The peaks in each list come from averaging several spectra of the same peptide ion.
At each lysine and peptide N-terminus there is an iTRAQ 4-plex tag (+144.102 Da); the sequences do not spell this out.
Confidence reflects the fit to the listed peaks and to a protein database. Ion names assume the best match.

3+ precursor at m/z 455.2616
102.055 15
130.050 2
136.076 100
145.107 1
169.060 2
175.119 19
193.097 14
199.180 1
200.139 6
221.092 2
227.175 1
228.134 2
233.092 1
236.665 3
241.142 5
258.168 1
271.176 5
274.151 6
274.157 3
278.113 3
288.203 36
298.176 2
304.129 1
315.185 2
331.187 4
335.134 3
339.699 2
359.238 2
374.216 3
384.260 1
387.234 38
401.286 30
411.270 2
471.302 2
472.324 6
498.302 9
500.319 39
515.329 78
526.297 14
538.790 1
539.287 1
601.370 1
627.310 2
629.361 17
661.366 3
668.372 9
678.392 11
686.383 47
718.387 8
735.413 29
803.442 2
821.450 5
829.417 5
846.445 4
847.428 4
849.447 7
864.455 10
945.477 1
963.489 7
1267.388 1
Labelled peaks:
* 136.076 = immonium Y
* 515.329 = y4
* 686.383 = b5
* 500.319 = b3
* 387.234 = b2
* 288.203 = y2
* 401.286 = y3
* 735.413 = y6
* 175.119 = y1
* 629.361 = b4
* 102.055 = immonium E
* 193.097 = int(GY-CO)
* 678.392 = y5
* 864.455 = y7
* 498.302 = y4-NH3
* 668.372 = b5-H2O
* 718.387 = y6-NH3
* 963.489 = b7
* 849.447 = b6
* 472.324 = a3
* 200.139 = int(NI-CO)
* 274.151 = b1
* 821.450 = a6
* 271.176 = y2-NH3
* 847.428 = y7-NH3
* 846.445 = y7-H2O
* 331.187 = y5-NH3(2+)
* 661.366 = y5-NH3
* 278.113 = int(YN)
* 335.134 = int(GYN)
* 228.134 = int(NI)
* 339.699 = y5(2+)
* 221.092 = int(GY)
* 359.238 = a2
* 199.180 = int(LI-CO)
* 258.168 = y4(2+)
* 227.175 = int(LI)
* 601.370 = a4
* 145.107 = tag ion
* 384.260 = y3-NH3
* 945.477 = b7-H2O
Peptide: ELIEGYNILR
Posterior probability: 99%
Could also be: nothing close
Modified residues: only the fixed ones
Elemental formula: C59[13C]3H102N15[15N]O18
Intensity explained: 92%
From protein: Calcium-dependent protein kinase 1 (CDPK1, P62344)
Species: Plasmodium falciparum
Order taken from the database: none

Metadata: Sample organism: Plasmodium falciparum. Spectra were acquired by HCD fragmentation.